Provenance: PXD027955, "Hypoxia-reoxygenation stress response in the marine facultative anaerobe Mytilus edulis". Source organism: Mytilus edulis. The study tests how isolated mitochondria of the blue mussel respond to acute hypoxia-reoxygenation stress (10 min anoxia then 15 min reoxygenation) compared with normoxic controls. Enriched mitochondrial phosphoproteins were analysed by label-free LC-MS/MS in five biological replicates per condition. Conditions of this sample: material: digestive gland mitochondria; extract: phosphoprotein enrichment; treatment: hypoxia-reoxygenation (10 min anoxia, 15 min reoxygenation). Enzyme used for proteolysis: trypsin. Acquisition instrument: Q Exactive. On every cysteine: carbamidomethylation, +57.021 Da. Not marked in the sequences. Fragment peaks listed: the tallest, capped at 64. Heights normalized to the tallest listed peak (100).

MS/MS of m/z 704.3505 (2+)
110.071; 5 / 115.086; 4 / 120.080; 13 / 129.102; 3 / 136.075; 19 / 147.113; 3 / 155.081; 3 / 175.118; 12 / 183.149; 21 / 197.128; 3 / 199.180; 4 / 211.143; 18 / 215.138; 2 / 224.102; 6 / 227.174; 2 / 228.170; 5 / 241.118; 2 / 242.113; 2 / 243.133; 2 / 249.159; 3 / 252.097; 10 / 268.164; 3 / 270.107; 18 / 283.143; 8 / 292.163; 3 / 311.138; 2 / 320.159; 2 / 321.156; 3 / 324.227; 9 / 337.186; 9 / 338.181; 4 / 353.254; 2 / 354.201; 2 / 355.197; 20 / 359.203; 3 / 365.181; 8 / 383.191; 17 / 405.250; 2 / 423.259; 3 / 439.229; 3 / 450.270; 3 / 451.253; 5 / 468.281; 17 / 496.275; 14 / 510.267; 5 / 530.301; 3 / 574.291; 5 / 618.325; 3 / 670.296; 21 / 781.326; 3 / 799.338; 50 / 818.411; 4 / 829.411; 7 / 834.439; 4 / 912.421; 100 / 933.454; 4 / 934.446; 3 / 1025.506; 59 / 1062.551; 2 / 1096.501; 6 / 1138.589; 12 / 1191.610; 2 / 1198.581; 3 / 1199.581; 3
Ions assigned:
y1	175.118
y2	338.181
y3	439.229
y4	510.267
y5	670.296
y6	799.338
y7	912.421
y8	1025.506
y9	1138.589
y10^2	618.325
b3	270.107
b4	383.191
b5	496.275
y2-NH3	321.156
y6-H2O	781.326
b3-H2O	252.097
b4-H2O	365.181
a3	242.113
a4	355.197
a5	468.281
internal GP	155.081
internal PL-CO	183.149
internal LL-CO	199.180
internal PL	211.143
internal IE-CO	215.138
internal LL	227.174
internal IE	243.133
internal GPL	268.164
internal PLL	324.227
immonium Y	136.075
Suggested sequence: N[Deamidated]GPLLIECATYR
Confidence: 99%
Mods: deamidation on N1; Calculated mass: 1406.6864 Da; Mass error: +0.0 ppm; Explained intensity: 77%; Bond coverage: 10 of 11; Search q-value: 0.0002; Source protein: Pyruvate dehydrogenase E1 component subunit alpha (MEDL_43508, A0A8S3THU1); Organism: Mytilus edulis; Neutral mass: 1406.686 Da; Order not fixed by the main ion series: N1-G2